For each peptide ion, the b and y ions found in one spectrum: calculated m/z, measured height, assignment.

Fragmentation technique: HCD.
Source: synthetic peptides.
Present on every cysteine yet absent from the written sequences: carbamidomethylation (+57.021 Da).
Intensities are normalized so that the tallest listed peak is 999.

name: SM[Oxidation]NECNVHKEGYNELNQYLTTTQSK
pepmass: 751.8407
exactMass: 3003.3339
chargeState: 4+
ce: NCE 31
mz: [147.113, 234.145, 235.075, 349.118, 362.203, 463.251, 478.160, 564.299, 570.228, 607.923, 645.937, 665.346, 688.623, 733.295, 778.430, 790.317, 854.838, 911.380, 941.494, 968.402, 1032.431, 1069.552, 1077.527, 1183.595, 1245.499]
relInt: [97, 158, 219, 85, 85, 292, 85, 402, 61, 37, 61, 999, 73, 37, 901, 73, 268, 110, 439, 195, 122, 97, 37, 85, 24]
assignment: ["y(1)", "y(2)", "b(2)", "b(3)", "y(3)", "y(4)", "b(4)", "y(5)", "b(14)³⁺", "b(15)³⁺", "b(16)³⁺", "y(6)", "b(17)³⁺", "b(12)²⁺", "y(7)", "b(13)²⁺", "b(14)²⁺", "b(15)²⁺", "y(8)", "b(16)²⁺", "b(17)²⁺", "y(9)", "y(18)²⁺", "y(10)", "b(10)"]

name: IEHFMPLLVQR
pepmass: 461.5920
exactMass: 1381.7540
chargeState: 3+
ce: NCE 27
mz: [175.119, 201.627, 243.134, 303.178, 363.237, 378.181, 402.246, 515.330, 527.261, 628.414, 658.302, 725.467, 755.354, 868.439, 981.523]
relInt: [250, 83, 187, 229, 166, 146, 749, 999, 208, 187, 479, 187, 62, 291, 83]
assignment: ["y(1)", "y(3)²⁺", "b(2)", "y(2)", "y(6)²⁺", "b(6)²⁺", "y(3)", "y(4)", "b(4)", "y(5)", "b(5)", "y(6)", "b(6)", "b(7)", "b(8)"]

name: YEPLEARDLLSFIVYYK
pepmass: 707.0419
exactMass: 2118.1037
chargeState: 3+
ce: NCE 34
mz: [147.113, 293.113, 310.176, 416.734, 473.239, 572.308, 685.392, 744.417, 808.938, 832.460, 865.480, 914.006, 919.492, 974.458, 978.527, 1032.576, 1145.661, 1200.626]
relInt: [470, 719, 889, 10, 759, 699, 210, 230, 450, 120, 420, 999, 260, 20, 80, 50, 50, 10]
assignment: ["y(1)", "b(2)", "y(2)", "y(6)²⁺", "y(3)", "y(4)", "y(5)", "y(12)²⁺", "y(13)²⁺", "y(6)", "y(14)²⁺", "y(15)²⁺", "y(7)", "b(8)", "y(16)²⁺", "y(8)", "y(9)", "b(10)"]

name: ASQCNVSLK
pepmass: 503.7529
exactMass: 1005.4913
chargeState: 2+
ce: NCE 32
mz: [147.113, 159.076, 260.197, 287.135, 347.229, 360.689, 424.718, 446.297, 447.166, 468.234, 560.340, 660.277, 720.371, 848.429, 935.461]
relInt: [420, 280, 180, 30, 629, 20, 120, 140, 20, 130, 310, 20, 999, 290, 110]
assignment: ["y(1)", "b(2)", "y(2)", "b(3)", "y(3)", "y(6)²⁺", "y(7)²⁺", "y(4)", "b(4)", "y(8)²⁺", "y(5)", "b(6)", "y(6)", "y(7)", "y(8)"]

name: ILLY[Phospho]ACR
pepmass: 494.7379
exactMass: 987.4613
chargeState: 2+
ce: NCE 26
mz: [175.119, 227.175, 335.150, 340.259, 381.654, 406.187, 438.196, 649.216, 762.300, 875.385]
relInt: [20, 310, 20, 20, 270, 60, 280, 300, 999, 210]
assignment: ["y(1)", "b(2)", "y(2)", "b(3)", "y(5)²⁺", "y(3)", "y(6)²⁺", "y(4)", "y(5)", "y(6)"]

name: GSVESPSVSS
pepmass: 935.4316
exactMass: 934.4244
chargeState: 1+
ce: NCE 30
mz: [193.082, 244.129, 373.172, 379.182, 460.204, 476.235, 557.257, 563.267, 644.289, 743.357]
relInt: [40, 70, 60, 40, 160, 999, 50, 160, 70, 120]
assignment: ["y(2)", "b(3)", "b(4)", "y(4)", "b(5)", "y(5)", "b(6)", "y(6)", "b(7)", "b(8)"]

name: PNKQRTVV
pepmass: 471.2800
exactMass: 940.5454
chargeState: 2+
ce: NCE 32
mz: [118.086, 212.103, 217.155, 312.682, 340.198, 363.206, 365.732, 412.741, 422.754, 468.257, 474.303, 602.362, 624.358, 725.405, 730.457, 824.474, 844.500]
relInt: [120, 410, 30, 30, 60, 110, 100, 410, 320, 50, 170, 619, 40, 50, 919, 50, 999]
assignment: ["y(1)", "b(2)", "y(2)", "b(5)²⁺", "b(3)", "b(6)²⁺", "y(6)²⁺", "b(7)²⁺", "y(7)²⁺", "b(4)", "y(4)", "y(5)", "b(5)", "b(6)", "y(6)", "b(7)", "y(7)"]

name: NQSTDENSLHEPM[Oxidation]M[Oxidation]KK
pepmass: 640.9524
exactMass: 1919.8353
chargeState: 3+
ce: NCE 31
mz: [147.113, 243.109, 275.208, 330.141, 333.669, 422.243, 466.720, 546.215, 566.778, 623.800, 666.331, 688.321, 745.834, 795.374, 796.358, 839.874, 903.904, 932.433, 1132.549, 1246.592]
relInt: [120, 589, 80, 50, 20, 30, 110, 40, 100, 200, 400, 240, 270, 140, 410, 999, 20, 190, 30, 20]
assignment: ["y(1)", "b(2)", "y(2)", "b(3)", "y(5)²⁺", "y(3)", "y(7)²⁺", "b(5)", "y(9)²⁺", "y(10)²⁺", "y(5)", "y(11)²⁺", "y(12)²⁺", "y(6)", "y(13)²⁺", "y(14)²⁺", "y(15)²⁺", "y(7)", "y(9)", "y(10)"]

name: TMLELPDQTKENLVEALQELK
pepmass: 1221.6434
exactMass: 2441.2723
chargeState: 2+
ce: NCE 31
mz: [147.113, 233.095, 260.197, 346.180, 389.239, 475.222, 517.298, 588.306, 630.382, 701.419, 757.382, 821.954, 830.462, 879.468, 927.994, 929.530, 984.536, 1027.527, 1029.492, 1042.614, 1049.057, 1105.599, 1156.657, 1285.700, 1413.795, 1513.757, 1514.842, 1854.981]
relInt: [90, 380, 160, 330, 160, 749, 210, 300, 180, 260, 50, 50, 320, 50, 999, 150, 519, 40, 40, 40, 140, 250, 90, 170, 140, 30, 100, 180]
assignment: ["y(1)", "b(2)", "y(2)", "b(3)", "y(3)", "b(4)", "y(4)", "b(5)", "y(5)", "y(6)", "b(13)²⁺", "y(14)²⁺", "y(7)", "y(15)²⁺", "y(16)²⁺", "y(8)", "y(17)²⁺", "b(18)²⁺", "b(9)", "y(9)", "y(18)²⁺", "y(19)²⁺", "y(10)", "y(11)", "y(12)", "b(13)", "y(13)", "y(16)"]

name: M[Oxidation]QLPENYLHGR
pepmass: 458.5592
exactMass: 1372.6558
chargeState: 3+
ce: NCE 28
mz: [175.119, 185.103, 232.140, 241.645, 276.101, 323.177, 369.199, 380.198, 389.185, 444.720, 482.283, 493.246, 549.788, 615.281, 645.347, 729.324, 759.390, 888.432, 892.387, 985.485]
relInt: [30, 50, 100, 30, 190, 20, 360, 50, 180, 40, 200, 999, 200, 20, 80, 40, 140, 70, 20, 50]
assignment: ["y(1)", "y(3)²⁺", "y(2)", "y(4)²⁺", "b(2)", "y(5)²⁺", "y(3)", "y(6)²⁺", "b(3)", "y(7)²⁺", "y(4)", "y(8)²⁺", "y(9)²⁺", "b(5)", "y(5)", "b(6)", "y(6)", "y(7)", "b(7)", "y(8)"]

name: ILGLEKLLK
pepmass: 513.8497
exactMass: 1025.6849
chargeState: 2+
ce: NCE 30
mz: [147.113, 227.175, 260.197, 284.197, 372.255, 373.281, 400.766, 457.308, 501.376, 630.419, 654.419, 743.503, 767.503, 800.524, 880.587, 913.608]
relInt: [70, 230, 30, 80, 20, 30, 140, 330, 40, 90, 130, 50, 60, 999, 40, 230]
assignment: ["y(1)", "b(2)", "y(2)", "b(3)", "y(6)²⁺", "y(3)", "y(7)²⁺", "y(8)²⁺", "y(4)", "y(5)", "b(6)", "y(6)", "b(7)", "y(7)", "b(8)", "y(8)"]

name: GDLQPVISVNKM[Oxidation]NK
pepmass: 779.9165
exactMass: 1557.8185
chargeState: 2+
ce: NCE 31
mz: [147.113, 173.056, 261.156, 286.140, 408.191, 414.198, 475.260, 511.251, 524.795, 536.286, 573.321, 610.320, 637.350, 650.329, 693.892, 723.404, 749.397, 810.436, 836.429, 949.514, 1048.582, 1145.635]
relInt: [20, 30, 40, 529, 70, 150, 70, 40, 20, 60, 779, 60, 30, 140, 60, 50, 80, 10, 340, 230, 70, 999]
assignment: ["y(1)", "b(2)", "y(2)", "b(3)", "y(3)", "b(4)", "y(8)²⁺", "b(5)", "y(9)²⁺", "y(4)", "y(10)²⁺", "b(6)", "y(11)²⁺", "y(5)", "y(12)²⁺", "b(7)", "y(6)", "b(8)", "y(7)", "y(8)", "y(9)", "y(10)"]

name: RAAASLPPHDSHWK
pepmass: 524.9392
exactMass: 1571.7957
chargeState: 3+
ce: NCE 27
mz: [147.113, 285.672, 333.192, 334.198, 405.188, 451.254, 453.714, 457.252, 502.241, 508.767, 557.283, 570.336, 620.813, 672.310, 713.852, 809.369, 906.422, 1003.474]
relInt: [70, 20, 110, 90, 60, 20, 100, 150, 869, 50, 60, 999, 190, 90, 20, 100, 360, 90]
assignment: ["y(1)", "b(6)²⁺", "y(2)", "b(7)²⁺", "y(6)²⁺", "b(9)²⁺", "y(7)²⁺", "b(5)", "y(8)²⁺", "b(10)²⁺", "y(4)", "b(6)", "b(12)²⁺", "y(5)", "b(13)²⁺", "y(6)", "y(7)", "y(8)"]